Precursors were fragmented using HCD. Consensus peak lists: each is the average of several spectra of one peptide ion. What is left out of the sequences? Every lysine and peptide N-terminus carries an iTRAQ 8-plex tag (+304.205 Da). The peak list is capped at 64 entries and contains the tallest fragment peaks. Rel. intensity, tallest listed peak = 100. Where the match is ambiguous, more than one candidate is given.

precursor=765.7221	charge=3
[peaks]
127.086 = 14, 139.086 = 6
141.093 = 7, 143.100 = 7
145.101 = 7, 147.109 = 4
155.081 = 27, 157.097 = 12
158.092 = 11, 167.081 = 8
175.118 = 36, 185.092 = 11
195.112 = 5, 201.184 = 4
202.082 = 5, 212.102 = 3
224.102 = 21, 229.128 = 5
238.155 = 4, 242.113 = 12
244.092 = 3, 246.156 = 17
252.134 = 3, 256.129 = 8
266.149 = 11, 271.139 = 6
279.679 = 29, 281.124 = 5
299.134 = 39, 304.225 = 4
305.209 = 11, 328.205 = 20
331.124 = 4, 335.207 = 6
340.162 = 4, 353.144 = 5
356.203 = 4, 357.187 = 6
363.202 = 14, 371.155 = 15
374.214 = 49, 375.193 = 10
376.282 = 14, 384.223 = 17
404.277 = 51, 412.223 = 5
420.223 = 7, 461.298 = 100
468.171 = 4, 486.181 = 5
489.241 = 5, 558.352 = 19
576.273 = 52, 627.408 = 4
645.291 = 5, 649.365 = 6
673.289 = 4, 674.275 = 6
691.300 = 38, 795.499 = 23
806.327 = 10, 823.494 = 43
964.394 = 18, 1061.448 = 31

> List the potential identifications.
{"VGPPPAPSGGLPGTDN(deam)SDQAR": "99%"}

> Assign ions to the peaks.
GP-CO internal	127.086
GP internal	155.081
PS-CO internal	157.097
y1-NH3	158.092
PS-H2O internal	167.081
y1	175.118
PS internal	185.092
PP internal	195.112
SGG internal	202.082
PSG-H2O internal	224.102
y2-NH3	229.128
PSG internal	242.113
DQ internal	244.092
y2	246.156
GPP internal	252.134
APS internal	256.129
PPA internal	266.149
PSGG internal	299.134
tag ion	305.209
SDQ internal	331.124
y3-H2O	356.203
y3-NH3	357.187
PPPA internal	363.202
PGTD internal	371.155
y3	374.214
a1	376.282
b1	404.277
PSGGL internal	412.223
b2	461.298
PGTDN(deam) internal	486.181
y4	489.241
b3	558.352
y5	576.273
y6-H2O	673.289
y6-NH3	674.275
y6	691.300
a6	795.499
y7	806.327
b6	823.494
y9	964.394
y10	1061.448

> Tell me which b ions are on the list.
b1, b2, b3 and b6.